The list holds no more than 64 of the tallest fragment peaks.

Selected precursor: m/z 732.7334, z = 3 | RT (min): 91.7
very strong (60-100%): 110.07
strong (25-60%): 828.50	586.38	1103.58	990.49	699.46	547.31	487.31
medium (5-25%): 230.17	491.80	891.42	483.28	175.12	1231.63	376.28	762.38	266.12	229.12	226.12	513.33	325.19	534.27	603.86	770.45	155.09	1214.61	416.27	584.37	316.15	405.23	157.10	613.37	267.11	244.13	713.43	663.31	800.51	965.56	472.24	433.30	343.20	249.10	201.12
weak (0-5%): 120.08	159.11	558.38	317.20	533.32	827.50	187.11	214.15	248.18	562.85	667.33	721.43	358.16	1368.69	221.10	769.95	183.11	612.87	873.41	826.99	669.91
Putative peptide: [TMT6plex]-SVAVLEHQLVEVEEMVR
Reliability: secure, 99%
Elemental formula: C93[13C]4H163N24[15N]O30S
Calculated mass: 2195.1823 Da
Cleavages seen: 15 of 16
Species: Equus caballus
Neutral mass: 2195.178 Da
Annotated peaks:
110.07,immonium H
175.12,y1
201.12,int(VE-CO)
229.12,int(VE)
230.17,cleaved tag
249.10,int(EH-H2O)
266.12,int(HQ)
267.11,int(EH)
317.20,b1
358.16,int(EVE)
405.23,y3
416.27,b2
483.28,b7++
487.31,b3
534.27,y4
547.31,b8++
558.38,a4
586.38,b4
603.86,b9++
663.31,y5
699.46,b5
762.38,y6
800.51,a6
828.50,b6
873.41,y7-H2O
891.42,y7
965.56,b7
990.49,y8
1103.58,y9
1214.61,y10-NH3
1231.63,y10
1368.69,y11

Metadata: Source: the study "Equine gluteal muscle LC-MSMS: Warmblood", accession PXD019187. Derived from Equus caballus. The sample: strain: Warmblood; material: gluteus medius muscle; mixed groups: myofibrillar myopathy and control horses in one TMT10 set; extract: RIPA buffer protein extract, tryptic peptides. The digesting enzyme was trypsin. Note that the instrument was Q Exactive HF.